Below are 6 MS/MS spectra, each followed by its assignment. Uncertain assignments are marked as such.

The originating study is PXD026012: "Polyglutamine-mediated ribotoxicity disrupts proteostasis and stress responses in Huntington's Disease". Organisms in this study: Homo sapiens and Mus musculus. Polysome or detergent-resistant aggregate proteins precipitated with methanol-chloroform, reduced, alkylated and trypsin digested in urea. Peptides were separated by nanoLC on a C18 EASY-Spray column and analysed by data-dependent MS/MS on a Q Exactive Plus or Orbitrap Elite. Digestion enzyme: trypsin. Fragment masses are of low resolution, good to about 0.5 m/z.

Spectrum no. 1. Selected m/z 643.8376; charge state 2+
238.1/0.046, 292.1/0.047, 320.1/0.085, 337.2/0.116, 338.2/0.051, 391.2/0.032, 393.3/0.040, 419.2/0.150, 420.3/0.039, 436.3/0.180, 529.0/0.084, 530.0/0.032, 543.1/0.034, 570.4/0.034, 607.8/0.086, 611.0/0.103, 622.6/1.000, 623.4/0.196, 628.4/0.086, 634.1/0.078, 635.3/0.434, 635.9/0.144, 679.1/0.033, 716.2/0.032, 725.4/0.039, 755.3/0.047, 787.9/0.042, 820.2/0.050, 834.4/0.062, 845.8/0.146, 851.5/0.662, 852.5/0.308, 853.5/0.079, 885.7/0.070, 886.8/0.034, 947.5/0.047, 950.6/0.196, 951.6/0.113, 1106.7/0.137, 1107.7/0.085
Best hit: QFC(+57.02)SKLGKYR
Chance of being right: 85%
Runners-up: something else (prob. 15%)
Modified residues: carbamidomethylation on C3 | Error: +0.4 ppm | Observed mass: 1285.661 Da | Order not fixed by the main ion series: Q1-C3, S4-R10
Assignments:
m/z 851.5: y7+
m/z 635.3: precursor-H2O++
m/z 852.5: y7+ M+1
m/z 436.3: b3+
m/z 419.2: b3-NH3+
m/z 320.1: y2-H2O+
m/z 834.4: y7-NH3+
m/z 420.3: b3-NH3+ M+1

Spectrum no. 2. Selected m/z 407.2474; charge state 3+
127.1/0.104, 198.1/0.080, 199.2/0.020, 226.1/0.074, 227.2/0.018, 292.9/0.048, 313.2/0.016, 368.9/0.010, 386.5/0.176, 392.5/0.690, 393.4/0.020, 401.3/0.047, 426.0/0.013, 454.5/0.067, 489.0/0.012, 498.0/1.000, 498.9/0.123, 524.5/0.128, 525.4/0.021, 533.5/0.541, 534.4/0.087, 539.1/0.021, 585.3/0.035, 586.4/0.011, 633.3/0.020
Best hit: DLLRHSPLLR
Chance of being right: 80%
Runners-up: something else (prob. 20%)
Observed mass: 1218.720 Da
Assignments:
m/z 498.0: y4+ or b4+
m/z 292.9: y5++
m/z 585.3: y5+
m/z 586.4: y5+ M+1

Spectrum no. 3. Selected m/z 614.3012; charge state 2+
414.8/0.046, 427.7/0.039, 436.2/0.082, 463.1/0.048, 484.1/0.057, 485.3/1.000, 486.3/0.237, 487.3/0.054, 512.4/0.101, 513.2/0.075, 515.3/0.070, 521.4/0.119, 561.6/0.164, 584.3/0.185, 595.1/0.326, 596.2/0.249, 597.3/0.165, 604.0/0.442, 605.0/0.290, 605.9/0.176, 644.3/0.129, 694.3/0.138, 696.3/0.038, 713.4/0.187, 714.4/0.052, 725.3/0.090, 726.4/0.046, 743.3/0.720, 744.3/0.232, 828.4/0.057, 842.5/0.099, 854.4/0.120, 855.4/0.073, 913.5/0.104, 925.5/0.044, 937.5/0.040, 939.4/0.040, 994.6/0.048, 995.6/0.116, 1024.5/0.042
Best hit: GEQAEEVPVNR
Chance of being right: 99%
Modified residues: none | Error: -1.0 ppm | Observed mass: 1226.588 Da | Order not fixed by the main ion series: G1-E2, P8-V9, N10-R11
Assignments:
m/z 485.3: y4+
m/z 743.3: b7+
m/z 486.3: y4+ M+1
m/z 744.3: b7+ M+1
m/z 713.4: y6+
m/z 584.3: y5+
m/z 644.3: b6+
m/z 521.4: y9++
m/z 913.5: y8+
m/z 512.4: y9-H2O++
m/z 842.5: y7+
m/z 725.3: b7-H2O+
m/z 515.3: b5+
m/z 714.4: y6+ M+1
m/z 1024.5: y9-NH3+
m/z 939.4: b9+
m/z 696.3: y6-NH3+

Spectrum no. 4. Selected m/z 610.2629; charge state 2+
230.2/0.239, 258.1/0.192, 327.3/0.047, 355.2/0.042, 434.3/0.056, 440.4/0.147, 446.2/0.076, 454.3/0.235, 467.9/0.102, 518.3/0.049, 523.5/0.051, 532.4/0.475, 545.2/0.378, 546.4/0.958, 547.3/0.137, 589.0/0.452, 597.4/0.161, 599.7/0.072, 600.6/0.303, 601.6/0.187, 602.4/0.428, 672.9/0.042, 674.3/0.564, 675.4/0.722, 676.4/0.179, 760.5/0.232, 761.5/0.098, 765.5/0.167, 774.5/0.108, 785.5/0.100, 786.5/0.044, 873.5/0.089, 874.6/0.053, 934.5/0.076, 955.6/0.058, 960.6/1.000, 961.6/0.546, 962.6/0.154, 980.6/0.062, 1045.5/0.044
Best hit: QEGTEEQEGGR
Chance of being right: 30%
Runners-up: something else (prob. 70%)
Observed mass: 1218.511 Da
Assignments:
m/z 546.4: y5+
m/z 675.4: y6+
m/z 674.3: b6+
m/z 545.2: b5+
m/z 230.2: a2+
m/z 258.1: b2+
m/z 676.4: y6+ M+1
m/z 547.3: y5+ M+1
m/z 1045.5: b10+

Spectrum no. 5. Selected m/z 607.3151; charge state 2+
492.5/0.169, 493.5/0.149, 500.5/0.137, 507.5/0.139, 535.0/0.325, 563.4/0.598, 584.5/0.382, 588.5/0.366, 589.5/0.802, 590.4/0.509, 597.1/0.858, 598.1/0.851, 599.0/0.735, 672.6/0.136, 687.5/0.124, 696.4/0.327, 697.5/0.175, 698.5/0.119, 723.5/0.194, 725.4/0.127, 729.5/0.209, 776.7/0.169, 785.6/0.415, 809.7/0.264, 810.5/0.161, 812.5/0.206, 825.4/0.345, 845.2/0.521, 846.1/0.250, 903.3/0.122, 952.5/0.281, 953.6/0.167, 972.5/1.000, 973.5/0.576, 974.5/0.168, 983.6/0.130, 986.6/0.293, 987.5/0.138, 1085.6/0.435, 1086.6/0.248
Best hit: KIFEYETQR
Chance of being right: 80%
Runners-up: something else (prob. 20%)
Observed mass: 1212.616 Da
Assignments:
m/z 972.5: y7+
m/z 973.5: y7+ M+1
m/z 1085.6: y8+
m/z 825.4: y6+
m/z 696.4: y5+
m/z 1086.6: y8+ M+1
m/z 697.5: y5+ M+1

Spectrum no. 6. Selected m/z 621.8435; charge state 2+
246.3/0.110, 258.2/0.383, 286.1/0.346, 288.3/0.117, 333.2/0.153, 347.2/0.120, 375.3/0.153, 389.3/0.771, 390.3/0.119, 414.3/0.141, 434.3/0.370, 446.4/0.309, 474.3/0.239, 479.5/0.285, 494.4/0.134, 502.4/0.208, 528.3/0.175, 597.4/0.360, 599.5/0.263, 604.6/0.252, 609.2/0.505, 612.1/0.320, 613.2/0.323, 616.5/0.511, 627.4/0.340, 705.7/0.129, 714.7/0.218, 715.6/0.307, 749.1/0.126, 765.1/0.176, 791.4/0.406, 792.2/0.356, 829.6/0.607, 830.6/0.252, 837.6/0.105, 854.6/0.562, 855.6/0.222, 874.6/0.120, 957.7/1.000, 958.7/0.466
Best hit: no confident match
Observed mass: 1241.672 Da